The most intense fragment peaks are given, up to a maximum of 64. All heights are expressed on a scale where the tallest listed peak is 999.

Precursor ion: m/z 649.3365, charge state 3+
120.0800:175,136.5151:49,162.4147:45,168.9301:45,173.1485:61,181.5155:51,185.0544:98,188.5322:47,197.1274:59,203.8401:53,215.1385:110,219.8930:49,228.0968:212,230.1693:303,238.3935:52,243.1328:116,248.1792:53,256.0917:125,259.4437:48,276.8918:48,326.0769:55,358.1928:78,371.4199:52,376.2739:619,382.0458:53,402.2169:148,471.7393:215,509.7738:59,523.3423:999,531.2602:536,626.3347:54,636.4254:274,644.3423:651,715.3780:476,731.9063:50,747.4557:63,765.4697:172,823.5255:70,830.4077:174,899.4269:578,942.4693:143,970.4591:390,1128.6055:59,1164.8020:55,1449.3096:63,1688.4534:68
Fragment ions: 120.0800 = immonium F, 215.1385 = int EL-CO, 230.1693 = intact tag, 243.1328 = int EL, 376.2739 = y1, 402.2169 = b2, 523.3423 = y2, 531.2602 = b3, 626.3347 = b4-H2O, 636.4254 = y3, 644.3423 = b4, 715.3780 = b5, 747.4557 = y4-H2O, 765.4697 = y4, 830.4077 = b6, 899.4269 = b7-H3PO4, 970.4591 = b8-H3PO4
Best candidate: [+229.1629]-GDELADS[+79.9663]ALEIFK[+229.1629]
Confidence in the match: confident, 99%
Lower-ranked matches: -
Calculated monoisotopic mass: 1944.9851 Da
Precursor error: +1.3 ppm
Bond coverage: 9 of 12
Organism: Homo sapiens
Order not fixed by the main ion series: G1-D2, S7-L9

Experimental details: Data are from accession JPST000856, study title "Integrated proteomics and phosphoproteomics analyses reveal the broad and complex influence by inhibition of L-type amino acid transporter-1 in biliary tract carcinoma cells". Sample from Homo sapiens. The sample: strain: HuCCT1; material: biliary tract cancer cells; extract: IMAC phosphopeptide enrichment. Enzymatic digestion was performed using trypsin. Instrument = Q Exactive.